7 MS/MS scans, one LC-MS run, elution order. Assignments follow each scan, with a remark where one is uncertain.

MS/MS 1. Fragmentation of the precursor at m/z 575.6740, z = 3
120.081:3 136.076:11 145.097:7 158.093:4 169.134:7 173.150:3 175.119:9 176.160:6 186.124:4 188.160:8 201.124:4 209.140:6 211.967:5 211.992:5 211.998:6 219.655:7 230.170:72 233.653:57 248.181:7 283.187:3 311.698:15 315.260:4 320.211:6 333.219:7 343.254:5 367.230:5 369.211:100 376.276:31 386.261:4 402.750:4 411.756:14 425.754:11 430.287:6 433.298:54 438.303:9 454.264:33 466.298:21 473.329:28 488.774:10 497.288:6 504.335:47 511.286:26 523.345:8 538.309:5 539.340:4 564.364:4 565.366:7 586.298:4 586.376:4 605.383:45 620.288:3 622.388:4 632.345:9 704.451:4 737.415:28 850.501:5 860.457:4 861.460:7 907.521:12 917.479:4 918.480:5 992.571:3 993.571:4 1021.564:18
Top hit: [TMT6plex]-HVRDLGNVTAGK[TMT6plex] [75%]
Peak assignments: y1 376.276; y2 433.298; y3 504.335; y4 605.383; y5 704.451; b1 367.230; b2 466.298; b2(2+) 233.653; b3 622.388; b3(2+) 311.698; b4 737.415; b4(2+) 369.211; b5 850.501; b5(2+) 425.754; b6 907.521; b6(2+) 454.264; b7 1021.564; b7(2+) 511.286; a2 438.303; a7 993.571

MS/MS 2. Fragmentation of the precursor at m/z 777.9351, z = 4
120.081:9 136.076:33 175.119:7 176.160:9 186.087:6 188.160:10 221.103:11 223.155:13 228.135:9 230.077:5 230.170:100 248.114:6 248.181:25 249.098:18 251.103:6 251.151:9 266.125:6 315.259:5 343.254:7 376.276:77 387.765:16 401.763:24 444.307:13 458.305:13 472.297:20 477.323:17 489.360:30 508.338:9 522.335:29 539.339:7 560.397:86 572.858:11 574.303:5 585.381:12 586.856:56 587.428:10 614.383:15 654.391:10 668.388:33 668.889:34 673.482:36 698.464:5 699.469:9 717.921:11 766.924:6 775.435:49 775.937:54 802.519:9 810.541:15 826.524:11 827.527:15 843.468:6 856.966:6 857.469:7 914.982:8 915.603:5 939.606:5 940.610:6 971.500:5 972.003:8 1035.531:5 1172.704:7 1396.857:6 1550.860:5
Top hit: [TMT6plex]-K[TMT6plex]SQIQEYVDYN[Deamidated]GGAGVQHIALK[TMT6plex] selected as M+2 [90%]
Mods: a TMT 6/10/11-plex tag on the N-terminus, a TMT 6/10/11-plex tag on K1, deamidation on N11 and a TMT 6/10/11-plex tag on K22
Calculated mass: 3105.7067 Da
Peak assignments: y1 376.276; y2 489.360; y3 560.397; y4 673.482; y5 810.541; b1 587.428; b3 802.519; b3(2+) 401.763; b4 915.603; b4(2+) 458.305; b5(2+) 522.335; b6 1172.704; b6(2+) 586.856; b7(2+) 668.388; b8(2+) 717.921; b9(2+) 775.435; b10(2+) 856.966; b13(2+) 971.500; b15(2+) 1035.531; y8-NH3(2+) 539.339; b9-NH3(2+) 766.924; int(GGA) 186.087; int(HI-CO) 223.155; int(VQ) 228.135; int(N[Deamidated]GG) 230.077; int(HI) 251.151; int(QH) 266.125; Y immonium 136.076; intact tag 230.170; b7(2+) 13C 668.889; b9(2+) 13C 775.937; b10(2+) 13C 857.469; b13(2+) 13C 972.003

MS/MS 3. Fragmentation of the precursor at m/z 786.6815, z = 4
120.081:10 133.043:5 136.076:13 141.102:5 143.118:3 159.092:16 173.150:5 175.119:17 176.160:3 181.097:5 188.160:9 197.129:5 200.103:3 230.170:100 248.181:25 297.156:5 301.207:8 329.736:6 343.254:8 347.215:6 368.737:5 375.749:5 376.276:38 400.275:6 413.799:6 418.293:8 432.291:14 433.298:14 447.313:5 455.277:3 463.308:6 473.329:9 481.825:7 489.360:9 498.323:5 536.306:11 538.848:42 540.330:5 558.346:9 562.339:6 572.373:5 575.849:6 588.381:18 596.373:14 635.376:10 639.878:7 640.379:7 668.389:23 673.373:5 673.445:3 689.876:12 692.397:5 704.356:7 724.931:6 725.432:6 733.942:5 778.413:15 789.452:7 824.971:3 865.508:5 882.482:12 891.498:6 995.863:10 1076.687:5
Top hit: [TMT6plex]-AVGRPAQLGAQGLEADAQQWEFGK[TMT6plex]R selected as M+2 [99%]
Mods: a TMT 6/10/11-plex tag on the N-terminus and a TMT 6/10/11-plex tag on K24
Calculated mass: 3140.6885 Da
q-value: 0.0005
Peak assignments: y1 175.119; y4(2+) 368.737; y5 865.508; y9(2+) 689.876; b1 301.207; b2 400.275; b7(2+) 455.277; b9(2+) 540.330; b10(2+) 575.849; b11(2+) 639.878; b12(2+) 668.389; b13(2+) 724.931; b14(2+) 789.452; b15(2+) 824.971; b16(2+) 882.482; y3-NH3 572.373; b4-NH3 596.373; b5-NH3(2+) 347.215; int(PAQ) 297.156; F immonium 120.081; W immonium 159.092; intact tag 230.170; b11(2+) 13C 640.379; b13(2+) 13C 725.432

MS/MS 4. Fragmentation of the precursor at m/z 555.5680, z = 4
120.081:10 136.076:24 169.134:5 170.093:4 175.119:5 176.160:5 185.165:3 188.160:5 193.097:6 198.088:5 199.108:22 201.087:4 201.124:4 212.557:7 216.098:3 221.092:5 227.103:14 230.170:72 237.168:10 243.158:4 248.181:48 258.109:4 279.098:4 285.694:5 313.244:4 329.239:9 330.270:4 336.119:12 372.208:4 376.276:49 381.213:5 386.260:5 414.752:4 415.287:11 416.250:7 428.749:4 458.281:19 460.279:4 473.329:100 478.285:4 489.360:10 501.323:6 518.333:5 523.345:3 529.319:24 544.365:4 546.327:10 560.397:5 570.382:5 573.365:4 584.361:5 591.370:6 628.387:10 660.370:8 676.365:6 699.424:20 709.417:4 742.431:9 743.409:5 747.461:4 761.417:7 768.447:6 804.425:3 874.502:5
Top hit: K[TMT6plex]GMNTLVGYDLVPEPK[TMT6plex] [75%]; alternatively [TMT6plex]-KGMNTLVGYDLVPEPK[TMT6plex] [15%]
These differ only in where the modification sits.
Peak assignments, assuming the first: y1 376.276; y2 473.329; y2(2+) 237.168; y4 699.424; b2 415.287; b3 546.327; b4 660.370; b5 761.417; b5(2+) 381.213; b6 874.502; y3-H2O 584.361; b5-H2O 743.409; b5-H2O(2+) 372.208; b6-H2O(2+) 428.749; b7-H2O(2+) 478.285; a1 330.270; a3 518.333; int(GY-CO) 193.097; int(NT-H2O) 198.088; int(PE-CO) 199.108; int(NT) 216.098; int(GY) 221.092; int(PE) 227.103; int(YD) 279.098; int(GYD) 336.119; Y immonium 136.076; intact tag 230.170

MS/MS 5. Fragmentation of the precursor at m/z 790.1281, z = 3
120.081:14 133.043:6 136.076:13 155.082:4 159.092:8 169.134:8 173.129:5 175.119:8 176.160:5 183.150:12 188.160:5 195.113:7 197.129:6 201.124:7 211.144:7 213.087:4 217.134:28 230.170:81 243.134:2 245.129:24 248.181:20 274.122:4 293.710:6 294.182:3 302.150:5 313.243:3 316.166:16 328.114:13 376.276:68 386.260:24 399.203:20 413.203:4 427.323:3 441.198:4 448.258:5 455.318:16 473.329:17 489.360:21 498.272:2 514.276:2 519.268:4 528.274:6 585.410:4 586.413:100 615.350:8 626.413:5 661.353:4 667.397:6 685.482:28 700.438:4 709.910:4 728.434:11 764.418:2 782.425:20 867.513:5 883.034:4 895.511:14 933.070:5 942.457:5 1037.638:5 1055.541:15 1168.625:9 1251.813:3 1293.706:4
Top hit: IC[Carbamidomethyl]PK[TMT6plex]PDDLPFATVVPLK[TMT6plex] [99%]
Mods: carbamidomethylation on C2, a TMT 6/10/11-plex tag on K4 and a TMT 6/10/11-plex tag on K17
Calculated mass: 2367.3642 Da
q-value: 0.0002
Peak assignments: y1 376.276; y2 489.360; y3 586.413; y3(2+) 293.710; y4 685.482; b2 274.122; b4 728.434; b7 1055.541; b7(2+) 528.274; b8 1168.625; b7-H2O(2+) 519.268; a4 700.438; int(PFA) 316.166; int(PDD) 328.114; int(PDDL) 441.198; int(C[Carbamidomethyl]PK[TMT6plex]) 615.350; int(PK[TMT6plex]PD) 667.397; int(PK[TMT6plex]PDD) 782.425; int(PK[TMT6plex]PDDL) 895.511; F immonium 120.081; C(cam) immonium 133.043; intact tag 230.170

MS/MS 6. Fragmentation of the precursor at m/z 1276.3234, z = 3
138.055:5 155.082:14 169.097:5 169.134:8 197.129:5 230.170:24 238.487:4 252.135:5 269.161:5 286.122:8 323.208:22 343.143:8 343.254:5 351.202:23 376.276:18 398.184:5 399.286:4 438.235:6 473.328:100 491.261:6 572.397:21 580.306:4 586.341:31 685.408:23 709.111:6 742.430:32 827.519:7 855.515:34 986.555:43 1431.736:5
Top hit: [TMT6plex]-IQDVGLMPMGGMVP[Oxidation]GPVSAAAPASEAAEEEDVPK[TMT6plex] selected as M+2 [50%]; alternatively [TMT6plex]-IQDVGLMPMGGM[Oxidation]VPGPVSAAAPASEAAEEEDVPK[TMT6plex] selected as M+2 [20%]; alternatively [TMT6plex]-IQDVGLMPM[Oxidation]GGMVPGPVSAAAPASEAAEEEDVPK[TMT6plex] selected as M+2 [15%]
These differ only in where the modification sits.
Peak assignments, assuming the first: y1 376.276; y2 473.328; y3 572.397; b1 343.254; b3 586.341; b4 685.408; b5 742.430; b6 855.515; b7 986.555; a6 827.519; int(GP) 155.082; int(AP) 169.097; int(PV-CO) 169.134; int(PV) 197.129; int(PMG) 286.122; int(PMGG) 343.143; intact tag 230.170

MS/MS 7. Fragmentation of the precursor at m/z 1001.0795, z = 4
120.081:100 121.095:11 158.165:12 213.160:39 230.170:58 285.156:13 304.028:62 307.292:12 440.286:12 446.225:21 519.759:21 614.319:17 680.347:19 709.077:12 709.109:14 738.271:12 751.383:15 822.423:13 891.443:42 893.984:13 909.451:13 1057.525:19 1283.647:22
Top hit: [TMT6plex]-STFDAASFIGGIVLVLGVQAVIFFLYK[TMT6plex]FC[Carbamidomethyl]K[TMT6plex] selected as M+3 [60%]
Peak assignments: b4 680.347; b5 751.383; b6 822.423; b7 909.451; b11 1283.647; b7-H2O 891.443; int(GVQ) 285.156; F immonium 120.081; intact tag 230.170

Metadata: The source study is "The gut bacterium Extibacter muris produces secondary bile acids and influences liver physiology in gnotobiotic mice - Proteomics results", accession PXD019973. Source organism: Mus musculus. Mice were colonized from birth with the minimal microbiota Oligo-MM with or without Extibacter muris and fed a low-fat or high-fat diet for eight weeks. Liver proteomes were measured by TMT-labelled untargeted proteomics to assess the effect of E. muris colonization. Experimental condition: material: liver. Proteins were subjected to digestion with trypsin. The experiment used Q Exactive HF as its mass spectrometer.